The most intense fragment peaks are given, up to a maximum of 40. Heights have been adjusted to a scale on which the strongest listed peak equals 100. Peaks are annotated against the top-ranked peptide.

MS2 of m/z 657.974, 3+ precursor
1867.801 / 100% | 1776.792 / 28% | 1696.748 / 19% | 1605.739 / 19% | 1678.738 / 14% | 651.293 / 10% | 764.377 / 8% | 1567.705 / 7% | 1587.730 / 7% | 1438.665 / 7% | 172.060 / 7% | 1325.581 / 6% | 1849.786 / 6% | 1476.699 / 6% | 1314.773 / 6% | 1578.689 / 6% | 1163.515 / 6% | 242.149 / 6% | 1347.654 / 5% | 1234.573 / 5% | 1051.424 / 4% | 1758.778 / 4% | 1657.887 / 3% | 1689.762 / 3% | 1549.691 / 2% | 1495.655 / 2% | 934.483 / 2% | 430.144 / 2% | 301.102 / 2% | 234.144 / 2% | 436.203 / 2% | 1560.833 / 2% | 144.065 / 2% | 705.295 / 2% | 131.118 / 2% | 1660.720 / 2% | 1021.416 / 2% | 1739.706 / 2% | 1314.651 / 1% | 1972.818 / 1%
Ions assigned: 234.14 = y2; 436.20 = y4; 651.29 = y6; 764.38 = y7; 934.48 = y9; 242.15 = b2; 1605.74 = b15-H2O
Interpretation: LQVELDSVTGLLSQSDSK + an iron(III) ion in place of three protons (+52.911 Da) (site open) (confidence 0.40); else anything else (confidence 0.60)

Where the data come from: The sample was sourced from Mus musculus. Protein digestion was performed with trypsin. Measurements were performed with Orbitrap Fusion Lumos as the instrument. Fragments with a clear isotope pattern were recalculated as singly charged ions.